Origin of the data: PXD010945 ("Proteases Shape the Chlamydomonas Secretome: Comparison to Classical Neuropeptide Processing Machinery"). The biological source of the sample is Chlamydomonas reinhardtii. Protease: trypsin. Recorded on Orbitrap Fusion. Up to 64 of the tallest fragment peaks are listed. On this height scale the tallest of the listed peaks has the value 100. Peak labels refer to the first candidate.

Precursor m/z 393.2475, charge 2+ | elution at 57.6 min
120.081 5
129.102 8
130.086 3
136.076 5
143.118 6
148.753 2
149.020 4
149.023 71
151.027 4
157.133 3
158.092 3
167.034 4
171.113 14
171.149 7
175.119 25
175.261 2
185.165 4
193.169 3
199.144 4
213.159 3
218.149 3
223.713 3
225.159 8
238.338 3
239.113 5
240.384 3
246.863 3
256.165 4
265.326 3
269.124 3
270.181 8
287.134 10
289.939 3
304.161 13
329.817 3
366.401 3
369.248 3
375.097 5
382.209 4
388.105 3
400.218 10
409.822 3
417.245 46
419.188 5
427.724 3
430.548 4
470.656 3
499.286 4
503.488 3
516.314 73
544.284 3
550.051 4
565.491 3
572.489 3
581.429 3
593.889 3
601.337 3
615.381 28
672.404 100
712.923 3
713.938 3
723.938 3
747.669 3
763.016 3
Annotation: {"y1 +R": 175.12, "y2 +E": 304.16, "y3 +L": 417.25, "y4 +V": 516.31, "y5 +V": 615.38, "y6 +G": 672.40, "b2 +LG": 171.11, "b3 +V": 270.18, "b4 +V": 369.25, "y1-NH3": 158.09, "y2-NH3": 287.13, "y3-NH3": 400.22, "y4-NH3": 499.29, "a2": 143.12, "internal-VV-CO": 171.15, "internal-VL-CO": 185.17, "internal-VV": 199.14, "internal-VL": 213.16, "internal-GVV": 256.17}
Best hit: LGVVLER, probability 99%
Mods: none | Chemical formula: C35H64N10O10 | Monoisotopic mass: 784.4807 Da | Explained intensity: 62% | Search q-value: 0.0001 | Source protein: 2-oxoadipate dioxygenase/decarboxylase (CHLRE_07g342800v5, A0A2K3DKL5) | Precursor neutral mass: 784.480 Da